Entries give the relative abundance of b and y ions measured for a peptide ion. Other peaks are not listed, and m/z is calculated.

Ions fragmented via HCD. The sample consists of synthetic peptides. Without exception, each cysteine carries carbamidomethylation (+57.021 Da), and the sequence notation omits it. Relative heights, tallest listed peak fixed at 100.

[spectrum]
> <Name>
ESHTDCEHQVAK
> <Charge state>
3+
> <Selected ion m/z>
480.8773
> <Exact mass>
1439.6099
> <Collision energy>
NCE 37
| m/z | Relative intensity | ion |
| :-: | :-: | :-: |
| 147.113 | 100 | y1 |
| 217.082 | 10 | b2 |
| 218.150 | 61 | y2 |
| 291.672 | 14 | y5(2+) |
| 317.218 | 23 | y3 |
| 354.141 | 27 | b3 |
| 436.208 | 19 | y7(2+) |
| 445.277 | 26 | y4 |
| 493.722 | 13 | y8(2+) |
| 498.677 | 51 | b8(2+) |
| 544.245 | 21 | y9(2+) |
| 562.707 | 36 | b9(2+) |
| 570.215 | 10 | b5 |
| 582.336 | 28 | y5 |
| 711.378 | 9 | y6 |
| 730.246 | 12 | b6 |
| 859.289 | 16 | b7 |
| 986.436 | 8 | y8 |
| 996.348 | 19 | b8 |
| 1087.484 | 4 | y9 |

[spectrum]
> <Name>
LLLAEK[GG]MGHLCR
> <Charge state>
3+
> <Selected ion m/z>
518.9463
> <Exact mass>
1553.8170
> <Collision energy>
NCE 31
| m/z | Relative intensity | ion |
| :-: | :-: | :-: |
| 175.119 | 5 | y1 |
| 227.175 | 31 | b2 |
| 335.150 | 7 | y2 |
| 340.259 | 3 | b3 |
| 448.234 | 8 | y3 |
| 508.250 | 16 | y7(2+) |
| 572.771 | 21 | y8(2+) |
| 585.293 | 5 | y4 |
| 608.290 | 63 | y9(2+) |
| 642.314 | 18 | y5 |
| 664.832 | 100 | y10(2+) |
| 721.374 | 19 | y11(2+) |
| 773.355 | 16 | y6 |
| 1015.492 | 4 | y7 |
| 1144.535 | 2 | y8 |
| 1215.572 | 1 | y9 |

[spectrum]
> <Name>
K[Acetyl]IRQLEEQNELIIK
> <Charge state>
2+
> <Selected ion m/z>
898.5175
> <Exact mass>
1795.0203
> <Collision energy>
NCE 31
| m/z | Relative intensity | ion |
| :-: | :-: | :-: |
| 147.113 | 23 | y1 |
| 260.197 | 29 | y2 |
| 284.197 | 2 | b2 |
| 373.281 | 13 | y3 |
| 440.298 | 3 | b3 |
| 470.267 | 6 | b7(2+) |
| 486.365 | 7 | y4 |
| 534.296 | 19 | b8(2+) |
| 591.317 | 36 | b9(2+) |
| 655.839 | 100 | b10(2+) |
| 681.441 | 11 | b5 |
| 712.381 | 19 | b11(2+) |
| 729.451 | 2 | y6 |
| 768.923 | 3 | b12(2+) |
| 810.483 | 17 | b6 |
| 939.526 | 20 | b7 |
| 986.552 | 2 | y8 |
| 1067.584 | 21 | b8 |
| 1181.627 | 6 | b9 |
| 1310.670 | 34 | b10 |
| 1423.754 | 27 | b11 |
| 1536.838 | 27 | b12 |
| 1649.922 | 8 | b13 |

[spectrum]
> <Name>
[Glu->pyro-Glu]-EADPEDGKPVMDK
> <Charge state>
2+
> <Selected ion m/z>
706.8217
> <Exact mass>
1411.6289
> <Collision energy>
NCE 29
| m/z | Relative intensity | ion |
| :-: | :-: | :-: |
| 147.113 | 10 | y1 |
| 183.076 | 2 | b2 |
| 262.140 | 14 | y2 |
| 298.103 | 3 | b3 |
| 393.180 | 13 | y3 |
| 395.156 | 7 | b4 |
| 445.226 | 2 | y8(2+) |
| 492.249 | 2 | y4 |
| 509.747 | 2 | y9(2+) |
| 524.199 | 5 | b5 |
| 558.274 | 100 | y10(2+) |
| 589.301 | 34 | y5 |
| 615.787 | 5 | y11(2+) |
| 639.226 | 2 | b6 |
| 696.247 | 1 | b7 |
| 717.396 | 3 | y6 |
| 774.418 | 18 | y7 |
| 889.445 | 17 | y8 |
| 1018.487 | 6 | y9 |
| 1020.463 | 2 | b10 |
| 1115.540 | 4 | y10 |
| 1151.504 | 1 | b11 |
| 1266.531 | 4 | b12 |

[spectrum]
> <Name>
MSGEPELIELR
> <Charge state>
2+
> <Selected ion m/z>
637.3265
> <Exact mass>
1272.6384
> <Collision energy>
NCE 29
| m/z | Relative intensity | ion |
| :-: | :-: | :-: |
| 175.119 | 2 | y1 |
| 219.080 | 14 | b2 |
| 276.101 | 7 | b3 |
| 288.203 | 4 | y2 |
| 405.144 | 14 | b4 |
| 417.246 | 4 | y3 |
| 435.258 | 25 | y7(2+) |
| 530.330 | 6 | y4 |
| 643.414 | 6 | y5 |
| 772.456 | 4 | y6 |
| 869.509 | 100 | y7 |
| 998.552 | 2 | y8 |
| 1055.573 | 18 | y9 |
| 1142.605 | 15 | y10 |

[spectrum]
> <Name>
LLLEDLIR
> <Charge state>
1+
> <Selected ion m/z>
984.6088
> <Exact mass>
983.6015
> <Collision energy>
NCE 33
| m/z | Relative intensity | ion |
| :-: | :-: | :-: |
| 175.119 | 63 | y1 |
| 227.175 | 30 | b2 |
| 288.203 | 10 | y2 |
| 340.259 | 11 | b3 |
| 401.287 | 100 | y3 |
| 469.302 | 7 | b4 |
| 516.314 | 43 | y4 |
| 584.329 | 48 | b5 |
| 645.357 | 4 | y5 |
| 697.413 | 26 | b6 |
| 758.441 | 5 | y6 |
| 810.497 | 4 | b7 |
| 871.525 | 4 | y7 |

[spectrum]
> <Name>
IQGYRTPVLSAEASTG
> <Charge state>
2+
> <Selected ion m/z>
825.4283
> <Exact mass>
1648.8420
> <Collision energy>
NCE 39
| m/z | Relative intensity | ion |
| :-: | :-: | :-: |
| 177.087 | 58 | y2 |
| 242.150 | 70 | b2 |
| 264.119 | 10 | y3 |
| 299.171 | 15 | b3 |
| 458.256 | 29 | b8(2+) |
| 462.235 | 4 | b4 |
| 514.798 | 15 | b9(2+) |
| 558.314 | 9 | b10(2+) |
| 618.336 | 35 | b5 |
| 658.354 | 2 | b12(2+) |
| 719.383 | 23 | b6 |
| 915.505 | 100 | b8 |
| 1028.589 | 59 | b9 |
| 1115.621 | 32 | b10 |
| 1186.658 | 32 | b11 |
| 1315.700 | 50 | b12 |
| 1386.738 | 6 | b13 |
| 1408.707 | 12 | y14 |

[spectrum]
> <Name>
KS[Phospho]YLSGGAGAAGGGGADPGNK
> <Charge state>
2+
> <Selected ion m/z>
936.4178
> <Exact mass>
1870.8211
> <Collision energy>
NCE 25
| m/z | Relative intensity | ion |
| :-: | :-: | :-: |
| 296.101 | 2 | b2 |
| 415.230 | 100 | y4 |
| 530.257 | 4 | y5 |
| 572.248 | 3 | b4 |
| 659.280 | 2 | b5 |
| 772.358 | 3 | y9 |
| 829.380 | 6 | y10 |
| 844.360 | 3 | b8 |
| 863.365 | 6 | b20(2+) |
| 872.370 | 6 | y20(2+) |
| 900.417 | 7 | y11 |
| 972.419 | 4 | b10 |
| 1028.476 | 6 | y13 |
| 1043.456 | 5 | b11 |
| 1100.477 | 2 | b12 |
| 1156.534 | 3 | y15 |
| 1213.556 | 7 | y16 |
| 1300.588 | 9 | y17 |
| 1342.579 | 2 | b16 |
| 1413.672 | 2 | y18 |
| 1457.606 | 40 | b17 |

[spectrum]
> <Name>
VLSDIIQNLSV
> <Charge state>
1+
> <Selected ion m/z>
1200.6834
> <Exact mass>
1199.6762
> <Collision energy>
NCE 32
| m/z | Relative intensity | ion |
| :-: | :-: | :-: |
| 205.118 | 6 | y2 |
| 213.160 | 24 | b2 |
| 300.192 | 6 | b3 |
| 318.202 | 1 | y3 |
| 415.219 | 91 | b4 |
| 432.245 | 3 | y4 |
| 528.303 | 100 | b5 |
| 560.304 | 12 | y5 |
| 641.387 | 36 | b6 |
| 673.388 | 3 | y6 |
| 769.445 | 17 | b7 |
| 883.488 | 26 | b8 |
| 996.572 | 31 | b9 |
| 1083.604 | 2 | b10 |